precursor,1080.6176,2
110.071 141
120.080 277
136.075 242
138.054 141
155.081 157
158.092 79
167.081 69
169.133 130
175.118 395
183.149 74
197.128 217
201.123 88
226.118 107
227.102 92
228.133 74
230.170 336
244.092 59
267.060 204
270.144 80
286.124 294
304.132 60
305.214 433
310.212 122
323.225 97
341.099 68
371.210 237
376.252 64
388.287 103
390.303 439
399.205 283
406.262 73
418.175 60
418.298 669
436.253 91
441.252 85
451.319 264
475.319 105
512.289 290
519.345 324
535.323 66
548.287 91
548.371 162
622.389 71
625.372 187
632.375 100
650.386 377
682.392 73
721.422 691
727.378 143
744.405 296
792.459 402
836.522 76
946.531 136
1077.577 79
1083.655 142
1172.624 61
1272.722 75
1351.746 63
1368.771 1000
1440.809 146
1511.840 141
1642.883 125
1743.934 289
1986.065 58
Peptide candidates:
  (+304.21)-ITMAAPGMILLPVIMER (confidence 0.99)
Modifications: a TMTpro tag on the N-terminus; Calculated monoisotopic mass: 2159.2205 Da; Precursor mass error: +0.1 ppm; Share of listed intensity explained: 65%; Backbone bonds with an ion: 10 of 16; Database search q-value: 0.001; From protein: Sideroflexin-2 (Sfxn2, Q925N2); Protein positions: 233-249; Measured neutral mass: 2159.221 Da
Identified fragments:
m/z 175.12: y1
m/z 548.29: y4
m/z 744.41: y6
m/z 1083.66: y9
m/z 1368.77: y12
m/z 418.30: b1
m/z 519.35: b2
m/z 650.39: b3
m/z 721.42: b4
m/z 792.46: b5
m/z 946.53: b7
m/z 1077.58: b8
m/z 158.09: y1-NH3
m/z 418.18: y3-NH3
m/z 727.38: y6-NH3
m/z 1351.75: y12-NH3
m/z 632.38: b3-H2O
m/z 390.30: a1
m/z 622.39: a3
m/z 155.08: int. PG
m/z 169.13: int. PV-CO
m/z 197.13: int. PV
m/z 226.12: int. APG
m/z 286.12: int. PGM
m/z 304.13: int. TMA
m/z 310.21: int. LPV
m/z 399.21: int. PGMI
m/z 441.25: int. PVIM
m/z 512.29: int. PGMIL
m/z 625.37: int. PGMILL
m/z 305.21: intact tag

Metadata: The sample was prepared from Mus musculus. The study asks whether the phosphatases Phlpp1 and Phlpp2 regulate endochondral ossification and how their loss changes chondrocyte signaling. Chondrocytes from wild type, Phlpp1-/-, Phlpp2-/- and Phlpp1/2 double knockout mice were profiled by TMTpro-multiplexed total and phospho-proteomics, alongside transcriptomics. Conditions of this sample: material: chondrocytes; extract: total protein (unenriched); fraction: 01. Enzymatic digestion was performed using trypsin. Measured on Orbitrap Fusion Lumos.